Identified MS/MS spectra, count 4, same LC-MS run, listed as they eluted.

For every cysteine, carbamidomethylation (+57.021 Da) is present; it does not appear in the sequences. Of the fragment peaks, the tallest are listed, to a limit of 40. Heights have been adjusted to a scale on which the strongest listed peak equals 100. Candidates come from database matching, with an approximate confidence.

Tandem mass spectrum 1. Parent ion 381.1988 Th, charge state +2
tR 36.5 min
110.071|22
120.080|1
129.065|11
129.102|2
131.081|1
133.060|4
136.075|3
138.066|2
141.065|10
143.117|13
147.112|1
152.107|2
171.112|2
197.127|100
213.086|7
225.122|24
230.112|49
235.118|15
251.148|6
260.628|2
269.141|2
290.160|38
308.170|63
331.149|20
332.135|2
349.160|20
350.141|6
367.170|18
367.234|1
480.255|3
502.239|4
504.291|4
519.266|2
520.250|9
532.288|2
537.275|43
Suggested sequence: [Gln->pyro-Glu]-QLGLHPN
Probability correct: 0.99
Other candidates: -
Formula: C34H52N10O10 | Matched intensity: 81% | Observed mass: 760.383 Da | Residues the ladder does not order: Q1-L2
Peak labels: 133.060 (y1+), 230.112 (y2+), 367.170 (y3+), 480.255 (y4+), 537.275 (y5+), 269.141 (y5++), 225.122 (b2+), 532.288 (b5+), 213.086 (y2-NH3+), 349.160 (y3-H2O+), 350.141 (y3-NH3+), 520.250 (y5-NH3+), 260.628 (y5-NH3++), 197.127 (a2+), 504.291 (a5+), 143.117 (LG-CO internal), 171.112 (LG internal), 235.118 (HP internal), 251.148 (LH internal), 308.170 (GLH internal), 110.071 (immonium H)

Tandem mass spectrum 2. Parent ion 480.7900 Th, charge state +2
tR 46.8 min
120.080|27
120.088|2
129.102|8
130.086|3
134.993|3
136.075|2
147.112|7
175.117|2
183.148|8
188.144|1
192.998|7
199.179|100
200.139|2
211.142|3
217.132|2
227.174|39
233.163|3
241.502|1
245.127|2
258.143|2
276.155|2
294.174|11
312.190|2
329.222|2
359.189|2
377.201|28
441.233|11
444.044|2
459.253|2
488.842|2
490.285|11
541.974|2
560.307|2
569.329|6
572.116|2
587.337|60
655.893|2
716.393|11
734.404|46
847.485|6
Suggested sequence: LLFPITEK
Probability correct: 0.99
Other candidates: -
Formula: C47H77N9O12 | Matched intensity: 91% | Observed mass: 959.565 Da | Residues the ladder does not order: none
Peak labels: 147.112 (y1+), 276.155 (y2+), 377.201 (y3+), 490.285 (y4+), 587.337 (y5+), 294.174 (y5++), 734.404 (y6+), 847.485 (y7+), 227.174 (b2+), 129.102 (y1-H2O+), 130.086 (y1-NH3+), 258.143 (y2-H2O+), 359.189 (y3-H2O+), 569.329 (y5-H2O+), 716.393 (y6-H2O+), 199.179 (a2+), 183.148 (PI-CO internal), 211.142 (PI internal), 217.132 (FP-CO internal), 245.127 (FP internal), 312.190 (PIT internal), 441.233 (PITE internal), 120.080 (immonium F)

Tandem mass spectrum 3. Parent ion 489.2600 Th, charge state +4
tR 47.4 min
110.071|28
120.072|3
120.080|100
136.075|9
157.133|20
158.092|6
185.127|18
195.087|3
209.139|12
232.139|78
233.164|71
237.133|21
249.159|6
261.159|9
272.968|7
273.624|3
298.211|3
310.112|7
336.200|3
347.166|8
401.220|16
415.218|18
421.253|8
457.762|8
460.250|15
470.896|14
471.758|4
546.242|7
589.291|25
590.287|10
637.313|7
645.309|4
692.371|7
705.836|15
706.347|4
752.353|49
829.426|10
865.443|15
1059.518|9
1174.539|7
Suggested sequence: FIALVHVDGHLYELDGR
Probability correct: 0.99
Other candidates: -
Formula: C90H136N24O25 | Matched intensity: 84% | Observed mass: 1953.011 Da | Residues the ladder does not order: F1-I2, A3-V5, G9-H10, G16-R17
Peak labels: 232.139 (y2+), 347.166 (y3+), 460.250 (y4+), 589.291 (y5+), 752.353 (y6+), 865.443 (y7+), 1059.518 (y9+), 1174.539 (y10+), 637.313 (y11++), 705.836 (y12++), 470.896 (y12+++), 261.159 (b2+), 158.092 (y1-NH3+), 233.164 (a2+), 157.133 (IA-CO internal), 185.127 (IA internal), 195.087 (GH internal), 209.139 (VH-CO internal), 237.133 (VH internal), 298.211 (IAL internal), 310.112 (DGH internal), 336.200 (VHV internal), 421.253 (ALVH internal), 110.071 (immonium H), 120.080 (immonium F), 136.075 (immonium Y)

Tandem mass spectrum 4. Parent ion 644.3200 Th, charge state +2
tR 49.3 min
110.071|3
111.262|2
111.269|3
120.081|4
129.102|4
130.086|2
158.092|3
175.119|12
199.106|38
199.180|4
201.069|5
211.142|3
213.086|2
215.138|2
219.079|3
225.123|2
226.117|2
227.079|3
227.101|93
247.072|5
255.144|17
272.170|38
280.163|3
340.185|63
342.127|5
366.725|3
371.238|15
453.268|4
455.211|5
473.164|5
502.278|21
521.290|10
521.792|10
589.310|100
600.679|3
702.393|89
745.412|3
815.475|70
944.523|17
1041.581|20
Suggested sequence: MDPELLSMVPR
Probability correct: 0.99
Other candidates: -
Formula: C55H94N14O17S2 | Matched intensity: 93% | Observed mass: 1286.625 Da | Residues the ladder does not order: M1-D2
Peak labels: 175.119 (y1+), 272.170 (y2+), 371.238 (y3+), 502.278 (y4+), 589.310 (y5+), 702.393 (y6+), 815.475 (y7+), 944.523 (y8+), 1041.581 (y9+), 521.290 (y9++), 247.072 (b2+), 473.164 (b4+), 158.092 (y1-NH3+), 255.144 (y2-NH3+), 219.079 (a2+), 199.106 (PE-CO internal), 213.086 (DP internal), 227.101 (PE internal), 340.185 (PEL internal), 342.127 (DPE internal), 453.268 (PELL internal), 455.211 (DPEL internal), 521.792 (y9++ iso1)

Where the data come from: The analysed material came from Homo sapiens. The data were collected using HCD fragmentation.